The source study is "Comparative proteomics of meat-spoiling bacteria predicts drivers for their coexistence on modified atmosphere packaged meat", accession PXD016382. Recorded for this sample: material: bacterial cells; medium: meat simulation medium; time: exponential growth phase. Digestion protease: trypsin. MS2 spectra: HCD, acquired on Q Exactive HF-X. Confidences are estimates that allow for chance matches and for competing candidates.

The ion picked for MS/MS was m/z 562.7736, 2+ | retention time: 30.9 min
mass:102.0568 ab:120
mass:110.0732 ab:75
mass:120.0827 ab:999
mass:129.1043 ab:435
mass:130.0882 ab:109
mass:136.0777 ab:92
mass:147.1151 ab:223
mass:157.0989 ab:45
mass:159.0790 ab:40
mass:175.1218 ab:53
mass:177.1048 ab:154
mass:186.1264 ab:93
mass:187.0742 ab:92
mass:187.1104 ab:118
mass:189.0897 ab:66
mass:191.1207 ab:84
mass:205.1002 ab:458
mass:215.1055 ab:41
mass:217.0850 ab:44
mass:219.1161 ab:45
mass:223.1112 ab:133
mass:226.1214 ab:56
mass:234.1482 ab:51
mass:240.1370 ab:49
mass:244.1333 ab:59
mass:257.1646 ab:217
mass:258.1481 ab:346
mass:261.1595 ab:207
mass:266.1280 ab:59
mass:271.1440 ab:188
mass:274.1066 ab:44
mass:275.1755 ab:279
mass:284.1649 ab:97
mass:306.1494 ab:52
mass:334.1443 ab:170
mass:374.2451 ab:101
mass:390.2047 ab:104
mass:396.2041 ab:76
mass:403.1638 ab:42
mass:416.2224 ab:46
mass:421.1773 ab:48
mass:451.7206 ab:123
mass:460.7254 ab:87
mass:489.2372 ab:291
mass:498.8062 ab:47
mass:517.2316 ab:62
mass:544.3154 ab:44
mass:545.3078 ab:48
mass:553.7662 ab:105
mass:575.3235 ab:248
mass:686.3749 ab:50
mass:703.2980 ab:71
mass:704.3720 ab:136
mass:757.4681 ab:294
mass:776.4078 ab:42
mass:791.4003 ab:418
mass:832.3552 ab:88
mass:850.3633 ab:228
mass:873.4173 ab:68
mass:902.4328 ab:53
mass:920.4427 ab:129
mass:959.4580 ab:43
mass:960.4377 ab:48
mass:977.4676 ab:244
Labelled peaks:
mz,ion
147.1151,y1 +K
275.1755,y2 +Q
390.2047,y3 +D
575.3235,y5 +GK
704.3720,y6 +E
791.4003,y7 +S
396.2041,y7++
920.4427,y8 +E
460.7254,y8++
977.4676,y9 +G
489.2372,y9++
205.1002,b2 +FG
334.1443,b3 +E
421.1773,b4 +S
850.3633,b8
129.1043,y1-H2O
130.0882,y1-NH3
257.1646,y2-H2O
258.1481,y2-NH3
902.4328,y8-H2O
451.7206,y8-H2O++
959.4580,y9-H2O
960.4377,y9-NH3
403.1638,b4-H2O
832.3552,b8-H2O
177.1048,a2
306.1494,a3
553.7662,parent-H2O++
159.0790,int(GE-CO)
186.1264,int(GK)
187.0742,int(GE)
189.0897,int(ES-CO)
217.0850,int(ES)
244.1333,int(KD)
274.1066,int(GES)
102.0568,immonium E
120.0827,immonium F
Best candidate: FGESEGKDQK (high)
Elemental formula: C47H73N13O19 | Calculated mass: 1123.5146 Da | Precursor error: +16.1 ppm | Bonds covered: 8 of 9 | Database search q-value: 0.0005 | Cleavage: one end was not made by the enzyme | Order taken from the database: G6-K7